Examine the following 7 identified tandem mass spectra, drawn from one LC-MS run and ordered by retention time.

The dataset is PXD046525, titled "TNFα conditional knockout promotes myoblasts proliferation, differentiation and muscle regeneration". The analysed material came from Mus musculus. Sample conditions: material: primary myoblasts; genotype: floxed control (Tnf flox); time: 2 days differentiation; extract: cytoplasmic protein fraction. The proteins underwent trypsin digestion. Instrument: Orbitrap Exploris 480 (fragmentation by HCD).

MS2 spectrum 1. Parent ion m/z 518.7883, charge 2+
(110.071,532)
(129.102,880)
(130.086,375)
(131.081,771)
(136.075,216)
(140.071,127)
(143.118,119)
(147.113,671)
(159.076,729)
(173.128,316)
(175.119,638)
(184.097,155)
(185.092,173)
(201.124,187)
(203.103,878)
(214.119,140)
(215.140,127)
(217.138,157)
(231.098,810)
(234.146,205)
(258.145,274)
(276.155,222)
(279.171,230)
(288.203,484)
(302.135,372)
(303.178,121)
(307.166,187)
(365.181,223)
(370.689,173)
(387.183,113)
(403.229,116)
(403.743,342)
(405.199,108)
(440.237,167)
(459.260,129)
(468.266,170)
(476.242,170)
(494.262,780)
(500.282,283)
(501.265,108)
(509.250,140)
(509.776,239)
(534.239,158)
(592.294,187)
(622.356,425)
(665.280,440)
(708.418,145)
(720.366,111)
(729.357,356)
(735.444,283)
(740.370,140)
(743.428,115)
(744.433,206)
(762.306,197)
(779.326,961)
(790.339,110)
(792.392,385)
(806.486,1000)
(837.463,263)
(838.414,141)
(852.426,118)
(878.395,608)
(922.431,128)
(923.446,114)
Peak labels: 147.113 (y(1) +K); 234.146 (y(2) +S); 494.262 (y(4) +PY); 622.356 (y(5) +K); 735.444 (y(6) +L); 806.486 (y(7) +A); 403.743 (y(7) 2+); 468.266 (y(8) 2+ +E); 231.098 (b(2) +TE); 302.135 (b(3) +A); 129.102 (y(1)-H2O); 130.086 (y(1)-NH3); 459.260 (y(8)-H2O 2+); 203.103 (a(2)); 136.075 (Y immonium)
Sequence: TEALKPYSK (99%)
Intensity explained: 38% | Bonds covered: 7 of 8 | Observed mass: 1035.562 Da

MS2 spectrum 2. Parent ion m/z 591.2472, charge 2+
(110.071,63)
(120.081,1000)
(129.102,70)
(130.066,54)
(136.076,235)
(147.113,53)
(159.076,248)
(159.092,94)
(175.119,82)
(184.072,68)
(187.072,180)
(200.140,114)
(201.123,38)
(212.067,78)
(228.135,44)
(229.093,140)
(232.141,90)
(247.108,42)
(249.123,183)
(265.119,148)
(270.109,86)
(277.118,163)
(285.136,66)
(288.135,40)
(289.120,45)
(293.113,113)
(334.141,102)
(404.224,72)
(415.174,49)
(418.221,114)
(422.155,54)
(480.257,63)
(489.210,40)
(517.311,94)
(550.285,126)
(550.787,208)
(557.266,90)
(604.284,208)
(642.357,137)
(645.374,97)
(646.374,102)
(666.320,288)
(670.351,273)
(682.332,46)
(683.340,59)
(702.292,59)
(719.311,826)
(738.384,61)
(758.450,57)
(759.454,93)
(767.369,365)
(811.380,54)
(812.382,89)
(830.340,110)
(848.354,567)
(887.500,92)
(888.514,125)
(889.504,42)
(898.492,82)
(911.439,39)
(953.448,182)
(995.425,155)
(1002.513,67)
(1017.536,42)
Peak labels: 175.119 (y(1) +R); 232.141 (y(2) +G); 418.221 (y(3) +W); 604.284 (y(5) +GE); 719.311 (y(6) +N(deam)); 848.354 (y(7) +E); 995.425 (y(8) +F); 187.072 (b(2) +DA); 334.141 (b(3) +F); 702.292 (y(6)-NH3); 830.340 (y(7)-H2O); 489.210 (y(8)-H2O 2+); 159.076 (a(2)); 249.123 (int. FE-CO); 277.118 (int. FE); 120.081 (F immonium); 159.092 (W immonium)
Sequence: DAFEN(deam)GEWGR (99%)
Intensity explained: 48% | Bonds covered: 7 of 9 | Source protein: Mitochondrial 10-formyltetrahydrofolate dehydrogenase (Aldh1l2, Q8K009) | Taxon: Mus musculus | Observed mass: 1180.480 Da

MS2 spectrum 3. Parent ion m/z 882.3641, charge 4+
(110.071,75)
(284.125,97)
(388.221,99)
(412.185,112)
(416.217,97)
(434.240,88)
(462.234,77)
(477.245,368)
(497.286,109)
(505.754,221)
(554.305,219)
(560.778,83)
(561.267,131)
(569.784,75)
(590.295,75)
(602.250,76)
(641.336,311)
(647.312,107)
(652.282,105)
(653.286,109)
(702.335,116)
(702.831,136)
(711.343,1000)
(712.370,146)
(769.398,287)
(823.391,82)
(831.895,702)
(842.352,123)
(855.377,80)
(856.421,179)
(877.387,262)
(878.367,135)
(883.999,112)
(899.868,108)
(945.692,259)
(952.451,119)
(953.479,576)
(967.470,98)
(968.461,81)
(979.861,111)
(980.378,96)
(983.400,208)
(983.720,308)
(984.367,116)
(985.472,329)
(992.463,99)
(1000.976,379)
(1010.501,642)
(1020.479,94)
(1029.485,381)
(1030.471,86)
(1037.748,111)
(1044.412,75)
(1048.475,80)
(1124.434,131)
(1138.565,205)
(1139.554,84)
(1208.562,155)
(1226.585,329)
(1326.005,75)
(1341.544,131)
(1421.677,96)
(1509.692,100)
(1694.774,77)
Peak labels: 877.387 (y(8)); 842.352 (y(15) 2+); 899.868 (y(16) 2+ +N(deam)); 979.861 (y(17) 2+ +C(cam)); 1044.412 (y(18) 2+ +E); 1124.434 (y(19) 2+ +C(cam)); 883.999 (y(22) 3+ +C(cam)EL); 945.692 (y(24) 3+ +GQ); 983.400 (y(25) 3+ +L); 1037.748 (y(26) 3+ +Y); 416.217 (b(5)); 561.267 (b(6)-H2O); 388.221 (a(5)); 110.071 (H immonium)
Sequence: TGSGLYLGQC(cam)ELC(cam)EC(cam)N(deam)GHSDLC(cam)HPETGAC(cam)SR (85%); or another sequence or form (15%)
Intensity explained: 16% | Bonds covered: 10 of 30 | Source protein: Basement membrane-specific heparan sulfate proteoglycan core protein (Hspg2, Q05793) | Taxon: Mus musculus | Observed mass: 3525.427 Da

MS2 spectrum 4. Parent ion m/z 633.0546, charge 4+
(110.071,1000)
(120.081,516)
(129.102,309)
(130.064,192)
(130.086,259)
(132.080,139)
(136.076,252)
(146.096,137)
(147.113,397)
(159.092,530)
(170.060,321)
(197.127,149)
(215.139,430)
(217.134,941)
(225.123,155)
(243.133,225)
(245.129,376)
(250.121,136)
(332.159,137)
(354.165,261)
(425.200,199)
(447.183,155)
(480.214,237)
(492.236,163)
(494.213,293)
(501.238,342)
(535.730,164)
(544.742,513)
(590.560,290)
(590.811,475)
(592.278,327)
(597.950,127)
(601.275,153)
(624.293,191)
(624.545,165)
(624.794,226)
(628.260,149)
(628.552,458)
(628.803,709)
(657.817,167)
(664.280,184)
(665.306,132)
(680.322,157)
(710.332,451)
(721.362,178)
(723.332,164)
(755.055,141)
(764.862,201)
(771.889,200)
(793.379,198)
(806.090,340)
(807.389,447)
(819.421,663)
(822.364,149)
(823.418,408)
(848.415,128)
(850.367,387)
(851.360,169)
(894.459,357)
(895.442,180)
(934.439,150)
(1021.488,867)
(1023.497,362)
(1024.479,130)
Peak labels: 147.113 (y(1) +K); 250.121 (y(2) +C); 807.389 (y(7)); 501.238 (y(9) 2+ +GH); 721.362 (y(13) 2+); 771.889 (y(14) 2+ +T); 664.280 (b(6)); 850.367 (b(7) +W); 494.213 (b(8) 2+ +H); 544.742 (b(9) 2+ +T); 601.275 (b(10) 2+ +I); 657.817 (b(11) 2+ +I); 764.862 (b(13) 2+ +VD); 793.379 (b(14) 2+ +G); 129.102 (y(1)-H2O); 130.086 (y(1)-NH3); 492.236 (y(9)-H2O 2+); 535.730 (b(9)-H2O 2+); 592.278 (b(10)-H2O 2+); 822.364 (a(7)); 628.552 (precursor-H2O 4+); 628.803 (precursor-NH3 4+); 197.127 (int. TI-H2O); 215.139 (int. TI); 225.123 (int. EL-H2O); 243.133 (int. EL); 110.071 (H immonium); 120.081 (F immonium); 159.092 (W immonium)
Sequence: RCEAFGWHTIIVDGHSVEELCK (99%)
Intensity explained: 49% | Bonds covered: 11 of 21 | Source protein: Transketolase (Tkt, P40142) | Taxon: Mus musculus | Observed mass: 2528.189 Da

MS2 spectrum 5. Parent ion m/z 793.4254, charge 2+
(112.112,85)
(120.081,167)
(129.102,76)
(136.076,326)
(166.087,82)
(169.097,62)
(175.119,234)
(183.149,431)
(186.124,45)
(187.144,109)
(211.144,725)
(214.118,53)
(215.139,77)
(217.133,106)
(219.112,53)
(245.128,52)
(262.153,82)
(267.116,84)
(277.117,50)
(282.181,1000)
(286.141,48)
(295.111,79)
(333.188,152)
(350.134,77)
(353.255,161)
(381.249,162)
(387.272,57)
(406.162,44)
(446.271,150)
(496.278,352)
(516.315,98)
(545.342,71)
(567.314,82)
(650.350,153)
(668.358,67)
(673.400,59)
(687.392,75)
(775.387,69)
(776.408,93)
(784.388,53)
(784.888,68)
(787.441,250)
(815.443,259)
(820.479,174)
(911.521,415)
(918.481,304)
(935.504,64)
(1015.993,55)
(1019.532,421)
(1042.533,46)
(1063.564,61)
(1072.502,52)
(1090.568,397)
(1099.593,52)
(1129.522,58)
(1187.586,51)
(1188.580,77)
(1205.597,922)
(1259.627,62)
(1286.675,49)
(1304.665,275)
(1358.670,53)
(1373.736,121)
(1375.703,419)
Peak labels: 175.119 (y(1) +R); 262.153 (y(2) +S); 333.188 (y(3) +A); 446.271 (y(4) +L); 545.342 (y(5) +V); 673.400 (y(6) +Q); 787.441 (y(7) +N); 918.481 (y(8) +M); 1019.532 (y(9) +T); 1090.568 (y(10) +A); 1205.597 (y(11) +D); 1304.665 (y(12) +V); 1375.703 (y(13) +A); 211.144 (b(2) +(+26)-LA); 282.181 (b(3) +A); 381.249 (b(4) +V); 496.278 (b(5) +D); 567.314 (b(6) +A); 668.358 (b(7) +T); 1187.586 (y(11)-H2O); 1188.580 (y(11)-NH3); 1358.670 (y(13)-NH3); 650.350 (b(7)-H2O); 112.112 (a(1)); 183.149 (a(2)); 353.255 (a(4)); 286.141 (int. AVD)
Sequence: (+26)-LAAVDATMNQVLASR (90%)
Intensity explained: 67% | Bonds covered: 13 of 14 | Source protein: Protein disulfide-isomerase A6 (Pdia6, Q3TML0) | Taxon: Mus musculus | Observed mass: 1584.836 Da

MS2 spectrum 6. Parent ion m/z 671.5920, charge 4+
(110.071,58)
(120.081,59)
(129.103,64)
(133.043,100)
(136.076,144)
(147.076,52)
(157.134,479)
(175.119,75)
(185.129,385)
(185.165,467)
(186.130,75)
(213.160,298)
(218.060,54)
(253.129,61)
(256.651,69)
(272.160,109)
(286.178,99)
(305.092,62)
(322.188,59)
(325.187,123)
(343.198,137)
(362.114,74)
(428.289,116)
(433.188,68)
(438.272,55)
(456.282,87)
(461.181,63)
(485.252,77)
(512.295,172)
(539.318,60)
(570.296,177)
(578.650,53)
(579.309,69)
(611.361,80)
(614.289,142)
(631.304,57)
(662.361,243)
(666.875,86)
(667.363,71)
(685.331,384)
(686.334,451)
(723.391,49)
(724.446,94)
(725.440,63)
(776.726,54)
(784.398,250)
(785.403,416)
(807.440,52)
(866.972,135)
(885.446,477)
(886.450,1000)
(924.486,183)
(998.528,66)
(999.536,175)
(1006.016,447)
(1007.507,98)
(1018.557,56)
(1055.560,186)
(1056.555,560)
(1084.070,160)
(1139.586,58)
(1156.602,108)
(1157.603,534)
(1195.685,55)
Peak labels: 175.119 (y(1) +R); 512.295 (y(4) +HLS); 256.651 (y(4) 2+); 611.361 (y(5) +V); 724.446 (y(6) +L); 1195.685 (y(11)); 666.875 (y(12) 2+ +H); 866.972 (y(16) 2+); 924.486 (y(17) 2+ +D); 1006.016 (y(18) 2+ +Y); 1055.560 (y(19) 2+ +V); 1084.070 (y(20) 2+ +G); 213.160 (b(2) +VL); 185.165 (a(2)); 272.160 (int. SAI); 305.092 (int. SGC(cam)); 343.198 (int. ASAI); 362.114 (int. SGC(cam)G); 110.071 (H immonium); 133.043 (C(cam) immonium); 136.076 (Y immonium)
Sequence: VLSGC(cam)GVYDGTEIHEASAILVHLSR (99%)
Intensity explained: 29% | Bonds covered: 12 of 24 | Observed mass: 2682.339 Da

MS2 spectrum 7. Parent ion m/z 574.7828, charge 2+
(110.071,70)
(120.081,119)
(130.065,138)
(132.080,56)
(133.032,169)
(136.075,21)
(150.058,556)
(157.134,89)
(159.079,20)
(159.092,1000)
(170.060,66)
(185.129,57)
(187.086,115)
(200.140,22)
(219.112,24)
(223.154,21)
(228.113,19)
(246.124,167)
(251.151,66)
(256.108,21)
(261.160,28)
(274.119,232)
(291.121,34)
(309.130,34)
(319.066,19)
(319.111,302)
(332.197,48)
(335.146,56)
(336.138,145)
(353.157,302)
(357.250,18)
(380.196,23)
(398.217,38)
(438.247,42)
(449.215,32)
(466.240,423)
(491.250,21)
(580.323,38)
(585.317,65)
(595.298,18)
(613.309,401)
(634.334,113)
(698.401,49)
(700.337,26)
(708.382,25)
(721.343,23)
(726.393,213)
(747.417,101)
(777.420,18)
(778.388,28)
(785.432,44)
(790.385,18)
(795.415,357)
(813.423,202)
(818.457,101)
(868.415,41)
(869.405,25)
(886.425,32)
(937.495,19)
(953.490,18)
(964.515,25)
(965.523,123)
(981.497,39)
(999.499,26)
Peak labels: 150.058 (y(1) +M); 336.138 (y(2) +W); 353.157 (b(3) +NTH); 466.240 (b(4) +I); 613.309 (b(5) +F); 726.393 (b(6) +I); 813.423 (b(7) +S); 999.499 (b(8) +W); 778.388 (y(6)-H2O); 335.146 (b(3)-H2O); 449.215 (b(4)-NH3); 595.298 (b(5)-H2O); 708.382 (b(6)-H2O); 795.415 (b(7)-H2O); 981.497 (b(8)-H2O); 491.250 (b(8)-H2O 2+); 438.247 (a(4)); 585.317 (a(5)); 698.401 (a(6)); 785.432 (a(7)); 223.154 (int. HI-CO); 246.124 (int. SW-CO); 251.151 (int. HI); 256.108 (int. SW-H2O); 261.160 (int. IF); 274.119 (int. SW); 398.217 (int. HIF); 110.071 (H immonium); 120.081 (F immonium); 159.092 (W immonium)
Sequence: NTHIFISWM (99%)
Intensity explained: 71% | Bonds covered: 6 of 8 | Source protein: ADP/ATP translocase 2 (Slc25a5, P51881) | Taxon: Mus musculus | Observed mass: 1147.551 Da